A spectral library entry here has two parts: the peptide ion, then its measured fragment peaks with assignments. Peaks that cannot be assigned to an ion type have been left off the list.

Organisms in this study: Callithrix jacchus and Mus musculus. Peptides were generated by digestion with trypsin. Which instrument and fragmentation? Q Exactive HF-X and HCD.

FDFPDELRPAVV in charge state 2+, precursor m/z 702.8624
102.055 6 immonium E
120.081 100 immonium F
141.102 3 int. PA-CO
143.118 4 int. AV-CO
169.097 4 int. PA
171.112 3 int. AV
213.087 5 int. PD
215.139 3 int. EL-CO
217.154 4 y2
235.107 13 a2
243.132 4 int. EL
263.102 33 b2
268.164 3 int. PAV
385.242 5 y4
498.280 6 y9^2
541.343 4 y5
611.316 3 int. PDELR
654.426 7 y6
783.472 8 y7
898.497 14 y8
995.551 44 y9
1142.604 3 y10
Match confidence: 99%

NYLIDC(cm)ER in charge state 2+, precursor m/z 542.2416
84.045 4 immonium E-H2O
86.097 85 immonium L/I
87.056 6 a1
88.040 28 immonium D
102.055 8 immonium E
112.087 4 immonium R-NH3
129.113 3 immonium R
136.076 58 immonium Y
158.093 3 y1-NH3
175.119 24 y1
249.159 8 int. YL-CO
250.118 100 a2
261.086 6 b2-NH3
277.155 4 int. YL
278.113 37 b2
373.184 4 b3-H2O
374.171 4 b3-NH3
391.197 21 b3
448.152 3 y3-NH3
465.176 24 y3
580.202 32 y4
693.286 53 y5
806.370 50 y6
Match confidence: 99%

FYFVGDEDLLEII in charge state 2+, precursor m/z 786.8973
120.081 100 immonium F
132.102 24 y1
136.076 51 immonium Y
201.124 8 int. DL-CO
215.139 20 int. LE-CO
225.124 5 int. LE-H2O
227.175 9 y2-H2O
229.119 6 int. DL
243.133 24 int. LE
245.185 32 y2
283.144 33 a2
311.138 32 b2
356.219 5 y3-H2O
417.125 5 int. GDED
419.193 6 int. FVGD
458.206 18 b3
557.276 6 b4
973.386 12 b8
1086.478 12 b9
Match confidence: 99%